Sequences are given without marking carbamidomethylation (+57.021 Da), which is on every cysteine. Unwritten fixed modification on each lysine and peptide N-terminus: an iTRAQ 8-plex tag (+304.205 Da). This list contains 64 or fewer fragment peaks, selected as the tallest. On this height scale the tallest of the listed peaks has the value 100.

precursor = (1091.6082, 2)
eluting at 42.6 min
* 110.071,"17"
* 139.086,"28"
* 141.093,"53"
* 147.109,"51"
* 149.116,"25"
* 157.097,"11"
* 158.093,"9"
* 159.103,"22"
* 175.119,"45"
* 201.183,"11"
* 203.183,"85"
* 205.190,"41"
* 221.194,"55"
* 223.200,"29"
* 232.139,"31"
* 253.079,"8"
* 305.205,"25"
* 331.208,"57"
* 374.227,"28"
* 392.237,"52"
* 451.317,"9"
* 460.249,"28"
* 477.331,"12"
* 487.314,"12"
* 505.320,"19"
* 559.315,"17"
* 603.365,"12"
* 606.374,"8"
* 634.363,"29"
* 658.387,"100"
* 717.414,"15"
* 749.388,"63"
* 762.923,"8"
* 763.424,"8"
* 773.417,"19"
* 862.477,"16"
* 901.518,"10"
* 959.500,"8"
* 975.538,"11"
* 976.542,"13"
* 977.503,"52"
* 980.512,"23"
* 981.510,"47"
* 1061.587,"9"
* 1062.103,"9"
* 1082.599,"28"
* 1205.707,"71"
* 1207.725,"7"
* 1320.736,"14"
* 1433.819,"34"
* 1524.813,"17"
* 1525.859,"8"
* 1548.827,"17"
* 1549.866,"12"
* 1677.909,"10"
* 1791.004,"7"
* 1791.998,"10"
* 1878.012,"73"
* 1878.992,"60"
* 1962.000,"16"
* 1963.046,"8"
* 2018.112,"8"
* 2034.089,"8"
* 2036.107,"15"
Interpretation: SLEDLDKDVVEVGR, probability 99%
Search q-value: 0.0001; From protein: Uncharacterized protein (C7M84_002114, A0A3R7PWD6); Protein positions: 515-528; Organism: Penaeus vannamei; Observed mass: 2181.202 Da; Termini: one end was not made by the enzyme; Order not fixed by the main ion series: none
Peak annotations:
175.119	y1
232.139	y2
331.208	y3
460.249	y4
559.315	y5
658.387	y6
773.417	y7
1205.707	y8
603.365	y8^2+
1320.736	y9
1433.819	y10
717.414	y10^2+
1548.827	y11
1677.909	y12
1791.004	y13
392.237	b1
505.320	b2
634.363	b3
749.388	b4
862.477	b5
977.503	b6
1524.813	b8
762.923	b8^2+
158.093	y1-17
487.314	b2-18
959.500	b6-18
477.331	a2
606.374	a3
1082.599	precursor-18^2+
157.097	internal VG
763.424	b8^2+ 13C
1791.998	y13 13C

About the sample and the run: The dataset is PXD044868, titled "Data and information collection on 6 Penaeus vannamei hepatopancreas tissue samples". Source organism: Penaeus vannamei. Conditions of this sample: material: hepatopancreas; treatment: white spot syndrome virus infection; time: 12 h post infection. The digestion used trypsin. The data come from Q Exactive HF.